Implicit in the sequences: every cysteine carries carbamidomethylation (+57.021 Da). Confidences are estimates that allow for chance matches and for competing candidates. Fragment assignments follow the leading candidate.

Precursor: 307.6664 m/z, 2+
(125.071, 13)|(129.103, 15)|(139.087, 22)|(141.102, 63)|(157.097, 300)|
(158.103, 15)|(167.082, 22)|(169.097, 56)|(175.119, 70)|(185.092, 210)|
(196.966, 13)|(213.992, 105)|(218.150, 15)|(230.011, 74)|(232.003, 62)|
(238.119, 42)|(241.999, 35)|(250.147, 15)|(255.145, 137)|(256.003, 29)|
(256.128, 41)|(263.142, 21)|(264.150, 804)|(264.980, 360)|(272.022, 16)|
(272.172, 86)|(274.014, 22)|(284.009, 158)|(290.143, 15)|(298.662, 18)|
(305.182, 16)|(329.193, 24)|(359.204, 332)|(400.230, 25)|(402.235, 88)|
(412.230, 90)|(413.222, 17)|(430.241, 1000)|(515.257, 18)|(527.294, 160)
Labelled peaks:
y1 +R: 175.119
y2 +P: 272.172
y3 +S: 359.204
y4 +A: 430.241
y5 +P: 527.294
y5^2: 264.150
b2 +SP: 185.092
b3 +A: 256.128
y2-17: 255.145
y4-18: 412.230
b2-18: 167.082
b3-18: 238.119
a2: 157.097
parent-18^2: 298.662
internal-PA-28: 141.102
internal-PA: 169.097
a2+i: 158.103
Candidates, best first:
- SPASPR (prob. 0.98)
Mods: none
Precursor error: -0.2 ppm
Matched intensity: 75%
Measured neutral mass: 613.318 Da
Residues whose order the peaks leave open: none

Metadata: The sample comes from Homo sapiens. Fragmented by HCD.